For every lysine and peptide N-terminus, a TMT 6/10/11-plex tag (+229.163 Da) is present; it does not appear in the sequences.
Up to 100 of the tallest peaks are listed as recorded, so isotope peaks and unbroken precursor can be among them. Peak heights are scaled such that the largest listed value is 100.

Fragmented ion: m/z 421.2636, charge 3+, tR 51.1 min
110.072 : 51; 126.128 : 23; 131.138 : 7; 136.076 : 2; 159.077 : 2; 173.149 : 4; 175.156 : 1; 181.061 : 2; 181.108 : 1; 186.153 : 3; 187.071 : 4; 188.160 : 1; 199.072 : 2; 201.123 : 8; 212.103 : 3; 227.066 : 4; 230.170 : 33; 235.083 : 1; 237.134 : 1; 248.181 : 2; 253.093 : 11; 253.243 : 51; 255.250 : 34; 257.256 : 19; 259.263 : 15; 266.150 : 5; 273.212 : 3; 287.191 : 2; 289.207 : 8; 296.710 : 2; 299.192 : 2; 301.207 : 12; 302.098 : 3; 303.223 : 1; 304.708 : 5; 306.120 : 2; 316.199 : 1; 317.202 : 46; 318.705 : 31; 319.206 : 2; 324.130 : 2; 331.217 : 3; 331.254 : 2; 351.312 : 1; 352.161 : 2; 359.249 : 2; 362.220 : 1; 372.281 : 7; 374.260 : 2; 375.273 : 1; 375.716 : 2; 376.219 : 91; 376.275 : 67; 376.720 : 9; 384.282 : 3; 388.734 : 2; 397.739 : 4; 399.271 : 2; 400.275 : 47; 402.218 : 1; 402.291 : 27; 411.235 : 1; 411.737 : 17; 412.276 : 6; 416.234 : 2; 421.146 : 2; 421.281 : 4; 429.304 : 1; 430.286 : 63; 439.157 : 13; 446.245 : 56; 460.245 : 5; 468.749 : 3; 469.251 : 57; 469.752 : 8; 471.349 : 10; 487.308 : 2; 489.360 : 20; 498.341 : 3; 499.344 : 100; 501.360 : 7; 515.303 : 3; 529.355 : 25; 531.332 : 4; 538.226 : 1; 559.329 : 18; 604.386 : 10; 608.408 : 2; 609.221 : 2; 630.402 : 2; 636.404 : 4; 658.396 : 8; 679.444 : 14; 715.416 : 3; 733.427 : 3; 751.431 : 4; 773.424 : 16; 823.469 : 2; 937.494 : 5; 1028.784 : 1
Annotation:
mz,ion
126.13,reporter
131.14,reporter
230.17,tag ion
289.21,a1+
317.20,b1+
359.25,y1-NH3+
376.28,y1+
402.29,a2+
412.28,b2-H2O+
430.29,b2+
471.35,y2-H2O+
489.36,y2+
501.36,a3+
529.36,b3+
604.39,y3+
630.40,a4+
658.40,b4+
715.42,y4-H2O+
733.43,y4+
773.42,b5+
Matches:
  SIVEDLK	almost certain
Precursor error: -0.4 ppm | Matched intensity: 32% | Neutral mass: 1260.769 Da

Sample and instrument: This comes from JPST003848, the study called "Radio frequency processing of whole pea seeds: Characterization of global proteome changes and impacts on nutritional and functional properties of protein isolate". The sample material stems from Lathyrus oleraceus subsp. oleraceus. Sample conditions: material: seed protein isolate. Protein digestion was performed with trypsin. Instrument used: Q Exactive.